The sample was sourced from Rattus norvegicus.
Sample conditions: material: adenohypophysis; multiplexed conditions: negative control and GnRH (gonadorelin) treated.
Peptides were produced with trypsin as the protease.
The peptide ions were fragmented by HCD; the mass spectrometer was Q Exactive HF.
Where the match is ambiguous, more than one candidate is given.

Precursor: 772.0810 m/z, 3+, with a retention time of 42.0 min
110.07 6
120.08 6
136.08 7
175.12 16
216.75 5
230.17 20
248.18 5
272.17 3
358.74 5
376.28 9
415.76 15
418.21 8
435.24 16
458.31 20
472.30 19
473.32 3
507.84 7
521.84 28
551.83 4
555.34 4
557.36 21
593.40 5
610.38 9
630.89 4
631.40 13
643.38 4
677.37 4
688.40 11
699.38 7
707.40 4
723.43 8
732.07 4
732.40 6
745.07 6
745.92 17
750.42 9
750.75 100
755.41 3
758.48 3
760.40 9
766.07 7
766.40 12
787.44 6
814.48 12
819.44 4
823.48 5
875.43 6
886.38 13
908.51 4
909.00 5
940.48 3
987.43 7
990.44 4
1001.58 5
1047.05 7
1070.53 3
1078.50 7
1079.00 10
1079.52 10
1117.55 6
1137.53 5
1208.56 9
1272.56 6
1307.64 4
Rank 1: (+229.16)-K(+229.16)ENIVAFDDM(+15.99)IEPYR
ID confidence: firm
Matched intensity: 57%
Cleavages seen: 11 of 14
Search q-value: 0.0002
Measured neutral mass: 2313.221 Da
Order not fixed by the main ion series: K1-E2, I11-E12, P13-Y14
Labelled peaks:
120.08	F immonium
136.08	Y immonium
175.12	y_1
230.17	intact tag
358.74	b_2(2+)
415.76	b_3(2+)
418.21	y_3-NH3
435.24	y_3
472.30	b_4(2+)
521.84	b_5(2+)
557.36	b_6(2+)
630.89	b_7(2+)
677.37	y_5
688.40	b_8(2+)
745.92	b_9(2+)
750.75	precursor-CH4SO(3+)
760.40	y_6-CH4SO
766.40	precursor-NH3(3+)
819.44	b_10(2+)
875.43	y_7-CH4SO
1208.56	y_10-CH4SO
1272.56	y_10
1307.64	y_11-CH4SO